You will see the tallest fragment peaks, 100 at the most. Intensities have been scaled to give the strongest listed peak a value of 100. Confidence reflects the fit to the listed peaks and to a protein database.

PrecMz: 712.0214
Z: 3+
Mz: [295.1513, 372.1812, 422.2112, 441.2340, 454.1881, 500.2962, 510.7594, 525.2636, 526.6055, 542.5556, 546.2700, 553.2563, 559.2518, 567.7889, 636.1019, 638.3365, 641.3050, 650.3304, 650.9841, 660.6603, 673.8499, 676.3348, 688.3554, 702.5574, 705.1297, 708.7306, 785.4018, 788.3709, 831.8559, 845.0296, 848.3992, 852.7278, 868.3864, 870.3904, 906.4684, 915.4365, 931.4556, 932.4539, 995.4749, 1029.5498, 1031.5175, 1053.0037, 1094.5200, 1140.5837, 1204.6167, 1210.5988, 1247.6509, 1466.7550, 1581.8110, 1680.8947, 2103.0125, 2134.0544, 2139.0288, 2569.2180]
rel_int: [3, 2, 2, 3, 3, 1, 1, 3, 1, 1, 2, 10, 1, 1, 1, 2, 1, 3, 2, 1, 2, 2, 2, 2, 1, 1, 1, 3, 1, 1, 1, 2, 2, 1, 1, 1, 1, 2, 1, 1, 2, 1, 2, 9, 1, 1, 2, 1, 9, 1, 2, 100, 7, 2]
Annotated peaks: 641.3050 is y5, 788.3709 is y6 +F, 1140.5837 is y10, 1581.8110 is y14, 1680.8947 is y15 +V, 906.4684 is y16^2 +M, 650.3304 is y17^3 +H, 454.1881 is b5, 553.2563 is b6 +V, 546.2700 is b11^2, 1204.6167 is b12 +L, 638.3365 is b13^2 +A, 673.8499 is b14^2 +A, 1466.7550 is y13-H2O, 525.2636 is a6, 2134.0544 is p
ID: GAGHMVPTDKPLAAFTMFSR
How sure: fairly high, 90%
Elemental formula: C95H148N26O26S2 | Monoisotopic mass: 2133.0500 Da | Precursor mass error: -3.5 ppm | Share of listed intensity explained: 70% | Bonds covered: 10 of 19 | Organism: Homo sapiens | Neutral mass: 2133.042 Da | Residues whose order the peaks leave open: G1-G3, P7-K10, T16-R20

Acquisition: Origin (species): Homo sapiens. Digestion enzyme: trypsin. The spectra were recorded on Q Exactive. Note that fragments of known charge are reported as if singly charged.